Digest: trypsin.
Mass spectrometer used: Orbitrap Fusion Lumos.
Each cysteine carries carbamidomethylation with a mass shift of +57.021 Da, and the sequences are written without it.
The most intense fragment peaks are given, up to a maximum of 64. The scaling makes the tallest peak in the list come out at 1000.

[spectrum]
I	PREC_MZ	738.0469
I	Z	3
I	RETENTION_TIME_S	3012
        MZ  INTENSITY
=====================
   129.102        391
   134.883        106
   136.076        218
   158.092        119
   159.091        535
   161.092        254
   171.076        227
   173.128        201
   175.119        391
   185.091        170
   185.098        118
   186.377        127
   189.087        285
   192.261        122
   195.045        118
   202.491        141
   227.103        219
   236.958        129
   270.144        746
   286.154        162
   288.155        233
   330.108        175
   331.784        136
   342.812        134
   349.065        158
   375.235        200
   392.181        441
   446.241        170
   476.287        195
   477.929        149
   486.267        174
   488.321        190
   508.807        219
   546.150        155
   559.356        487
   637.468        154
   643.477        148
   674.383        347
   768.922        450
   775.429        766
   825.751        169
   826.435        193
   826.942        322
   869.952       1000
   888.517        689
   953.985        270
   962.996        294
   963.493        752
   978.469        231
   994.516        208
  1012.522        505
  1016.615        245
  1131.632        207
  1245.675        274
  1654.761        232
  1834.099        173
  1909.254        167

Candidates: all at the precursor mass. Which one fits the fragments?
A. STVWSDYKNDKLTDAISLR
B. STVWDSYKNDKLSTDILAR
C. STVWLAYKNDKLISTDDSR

Which one? A, STVWSDYKNDKLTDAISLR. b and y ion matches: 18 for A, 13 for B and 6 for C.

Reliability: very strong
Ion assignments: 136.076 [imm. Y], 158.092 [y1-NH3], 159.091 [imm. W], 161.092 [a2], 171.076 [b2-H2O], 175.119 [y1], 189.087 [b2], 270.144 [b3-H2O], 286.154 [internal VW], 288.155 [b3], 375.235 [y3], 486.267 [internal KNDK], 488.321 [y4], 508.807 [y9++], 559.356 [y5], 674.383 [y6], 768.922 [y13++], 775.429 [y7], 826.435 [y14++], 826.942 [y14++ M+1], 869.952 [y15++], 888.517 [y8], 953.985 [y16-H2O++], 962.996 [y16++], 1012.522 [y17++], 1016.615 [y9], 1131.632 [y10], 1245.675 [y11]